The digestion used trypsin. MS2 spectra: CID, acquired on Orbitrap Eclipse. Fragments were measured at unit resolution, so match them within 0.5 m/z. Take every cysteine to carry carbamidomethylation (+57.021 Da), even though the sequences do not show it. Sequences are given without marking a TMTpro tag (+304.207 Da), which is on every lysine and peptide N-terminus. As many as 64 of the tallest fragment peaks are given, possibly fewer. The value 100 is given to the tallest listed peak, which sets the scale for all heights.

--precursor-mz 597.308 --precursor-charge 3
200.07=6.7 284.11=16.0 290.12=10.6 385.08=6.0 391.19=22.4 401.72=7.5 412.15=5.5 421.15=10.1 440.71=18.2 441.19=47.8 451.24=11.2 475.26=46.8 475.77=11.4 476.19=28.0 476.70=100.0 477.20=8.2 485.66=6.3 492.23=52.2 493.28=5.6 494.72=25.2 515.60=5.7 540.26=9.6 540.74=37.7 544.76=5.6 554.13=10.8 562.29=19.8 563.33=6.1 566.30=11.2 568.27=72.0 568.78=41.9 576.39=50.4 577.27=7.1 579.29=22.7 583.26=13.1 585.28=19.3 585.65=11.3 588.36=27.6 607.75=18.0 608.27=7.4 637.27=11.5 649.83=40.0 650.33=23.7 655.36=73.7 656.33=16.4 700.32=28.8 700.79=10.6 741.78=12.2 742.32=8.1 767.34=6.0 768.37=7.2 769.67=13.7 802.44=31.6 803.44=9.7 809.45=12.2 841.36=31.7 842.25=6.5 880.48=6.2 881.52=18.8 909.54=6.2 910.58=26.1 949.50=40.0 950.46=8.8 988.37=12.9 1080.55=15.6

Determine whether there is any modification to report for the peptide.
Nope.

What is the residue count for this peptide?
A total of 12 residues.

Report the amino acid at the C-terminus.
That is arginine (R).

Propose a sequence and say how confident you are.
ASLPEFWYTTDR, secure

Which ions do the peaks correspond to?
290.12	y2
391.19	y3
401.72	b5(2+)
412.15	y6-H2O(2+)
421.15	y6(2+)
475.26	b6(2+)
485.66	y7-H2O(2+)
492.23	y4
493.28	y4 isotope
494.72	y7(2+)
568.27	b7(2+)
576.39	b3
577.27	b3 isotope
607.75	y9(2+)
637.27	y5-H2O
649.83	b8(2+)
655.36	y5
656.33	y5 isotope
700.32	b9(2+)
802.44	b5
803.44	b5 isotope
841.36	y6
842.25	y6 isotope
949.50	b6
950.46	b6 isotope
988.37	y7